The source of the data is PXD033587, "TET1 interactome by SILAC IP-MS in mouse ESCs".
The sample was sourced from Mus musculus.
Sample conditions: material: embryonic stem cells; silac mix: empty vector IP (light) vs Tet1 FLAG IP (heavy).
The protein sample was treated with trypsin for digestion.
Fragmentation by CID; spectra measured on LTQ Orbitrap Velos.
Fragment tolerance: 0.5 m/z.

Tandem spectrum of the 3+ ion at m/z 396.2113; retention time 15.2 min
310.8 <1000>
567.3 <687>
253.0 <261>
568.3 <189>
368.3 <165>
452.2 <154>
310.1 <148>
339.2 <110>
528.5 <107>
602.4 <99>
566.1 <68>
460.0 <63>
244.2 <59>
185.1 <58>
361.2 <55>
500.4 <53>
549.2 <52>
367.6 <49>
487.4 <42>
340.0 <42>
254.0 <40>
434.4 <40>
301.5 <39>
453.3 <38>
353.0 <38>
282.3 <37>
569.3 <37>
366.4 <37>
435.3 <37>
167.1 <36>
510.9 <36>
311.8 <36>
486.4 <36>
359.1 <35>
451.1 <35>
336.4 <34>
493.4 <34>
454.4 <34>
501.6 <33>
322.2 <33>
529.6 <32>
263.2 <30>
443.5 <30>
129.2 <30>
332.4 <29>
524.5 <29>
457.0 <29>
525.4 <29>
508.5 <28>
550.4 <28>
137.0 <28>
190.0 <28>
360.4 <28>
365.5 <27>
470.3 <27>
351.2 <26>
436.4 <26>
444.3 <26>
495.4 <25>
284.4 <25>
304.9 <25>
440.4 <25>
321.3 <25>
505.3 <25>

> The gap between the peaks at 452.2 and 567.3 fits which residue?
Peak-to-peak difference 115.1; matches aspartate (D), residue mass 115.0.

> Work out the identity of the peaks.
y(1) at 185.1 | y(4)^2+ at 253.0 | y(5)^2+ at 310.8 | y(3) at 339.2 | y(6)^2+ at 368.3 | b(4) at 452.2 | y(4) at 505.3 | b(5) at 567.3 | b(5) 13C at 568.3 | y(5)-H2O at 602.4

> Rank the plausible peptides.
R(+10)GLDDDR(+10)GPR(+10) [99%]

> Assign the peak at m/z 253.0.
mz=253.0; ion=y(4)^2+; description=the last 4 residues (RGPR), charge 2+

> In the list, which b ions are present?
b4 and b5.